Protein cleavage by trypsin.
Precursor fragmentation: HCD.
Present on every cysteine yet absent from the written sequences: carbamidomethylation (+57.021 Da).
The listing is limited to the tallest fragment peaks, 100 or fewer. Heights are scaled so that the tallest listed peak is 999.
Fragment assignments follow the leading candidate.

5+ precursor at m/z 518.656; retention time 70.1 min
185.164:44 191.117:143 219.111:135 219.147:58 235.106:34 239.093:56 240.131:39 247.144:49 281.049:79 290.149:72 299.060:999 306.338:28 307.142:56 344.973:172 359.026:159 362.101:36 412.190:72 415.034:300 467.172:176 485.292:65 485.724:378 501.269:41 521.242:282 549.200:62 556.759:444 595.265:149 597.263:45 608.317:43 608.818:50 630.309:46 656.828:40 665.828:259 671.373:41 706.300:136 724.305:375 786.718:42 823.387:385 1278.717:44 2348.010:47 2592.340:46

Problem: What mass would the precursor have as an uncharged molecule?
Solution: 2588.244 Da. Working: subtract the proton mass 1.00728 from the m/z, then multiply by 5.

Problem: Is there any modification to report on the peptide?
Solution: Modifications to report: none.

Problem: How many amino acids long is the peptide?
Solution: 22 residues in total.

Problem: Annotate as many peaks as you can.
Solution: 307.142 y2+ +CK | 467.172 y3+ +C | 595.265 y4+ +K | 724.305 y5+ +E | 823.387 y6+ +V | 412.190 y6++ | 485.724 y7++ +F | 521.242 y8++ +A | 556.759 y9++ +A | 671.373 b6+ | 485.292 b9++ +KAV | 608.317 b11++ +MD | 665.828 b12++ +D | 706.300 y5-H2O+ | 656.828 b12-H2O++ | 191.117 internal FA-CO | 219.111 internal FA | 219.147 internal FV-CO | 247.144 internal FV | 290.149 internal FAA | 362.101 internal MDD | 608.818 b11++ isotope

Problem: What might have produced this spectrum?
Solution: ATKEQLKAVMDDFAAFVEKCCK (confident, 99%)

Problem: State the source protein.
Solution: Albumin (ALB, P02768), residues 563 to 584.

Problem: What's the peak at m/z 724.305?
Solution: m/z 724.305 is assigned as y5+, that is, the last 5 residues (EKCCK), charge 1+.

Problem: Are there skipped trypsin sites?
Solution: Cleavage did not occur after K3, K7 and K19; the total is 3.